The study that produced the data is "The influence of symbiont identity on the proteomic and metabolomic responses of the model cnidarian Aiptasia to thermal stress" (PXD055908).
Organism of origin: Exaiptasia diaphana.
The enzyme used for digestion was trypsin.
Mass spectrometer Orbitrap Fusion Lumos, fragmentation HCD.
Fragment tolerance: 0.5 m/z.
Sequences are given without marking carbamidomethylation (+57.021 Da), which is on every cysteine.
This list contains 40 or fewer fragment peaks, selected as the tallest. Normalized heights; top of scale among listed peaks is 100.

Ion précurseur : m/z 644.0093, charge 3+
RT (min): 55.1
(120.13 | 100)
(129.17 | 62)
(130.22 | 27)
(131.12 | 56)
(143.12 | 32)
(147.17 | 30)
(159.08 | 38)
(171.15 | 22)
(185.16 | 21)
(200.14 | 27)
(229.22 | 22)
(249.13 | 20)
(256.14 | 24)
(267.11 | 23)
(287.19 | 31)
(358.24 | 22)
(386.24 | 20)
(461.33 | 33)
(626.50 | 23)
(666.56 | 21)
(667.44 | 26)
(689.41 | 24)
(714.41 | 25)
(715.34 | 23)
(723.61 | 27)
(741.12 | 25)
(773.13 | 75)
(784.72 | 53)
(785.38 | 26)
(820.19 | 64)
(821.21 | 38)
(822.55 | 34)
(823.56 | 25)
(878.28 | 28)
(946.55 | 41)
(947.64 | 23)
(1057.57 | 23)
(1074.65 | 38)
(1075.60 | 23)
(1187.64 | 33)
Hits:
#1 SAQVVEELQEQLDSVKK | confident
PTMs: none; Monoisotopic mass: 1929.0055 Da; Error: +0.3 ppm; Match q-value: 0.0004; Protein: Uncharacterized protein (A0A913XA20); Residues: 1197-1213; Species: Exaiptasia diaphana; Precursor neutral mass: 1929.006 Da; Residues whose order the peaks leave open: S1-A2, E10-Q11, L12-D13, S14-K16
What each peak is:
129.17 → y1-H2O
131.12 → a2
147.17 → y1
159.08 → b2
287.19 → b3
358.24 → a4
386.24 → b4
461.33 → y4
689.41 → y6
714.41 → y12-H2O(2+)
723.61 → y12(2+)
773.13 → y13(2+)
822.55 → y14(2+)
946.55 → y8
947.64 → y8+i
1057.57 → y9-NH3
1074.65 → y9
1075.60 → y9+i
1187.64 → y10